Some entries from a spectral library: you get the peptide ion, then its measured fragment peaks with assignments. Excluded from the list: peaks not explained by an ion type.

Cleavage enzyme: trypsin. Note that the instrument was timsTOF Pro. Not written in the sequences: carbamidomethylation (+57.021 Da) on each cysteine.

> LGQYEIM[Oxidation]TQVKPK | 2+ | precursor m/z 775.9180
299.174 2 b3
372.264 2 y3
591.278 2 b5
700.435 2 y6
743.919 6 parent-CH4SO 2+
767.402 5 parent-NH3 2+
847.473 3 y7
851.402 1 b7
960.555 4 y8
1080.515 2 b9
1089.600 4 y9
1179.574 2 b10
1252.662 5 y10
1363.701 2 y11-NH3
1373.739 1 y12-CH4SO
1380.717 5 y11
1437.734 4 y12
1550.826 100 parent
Confidence: 0.99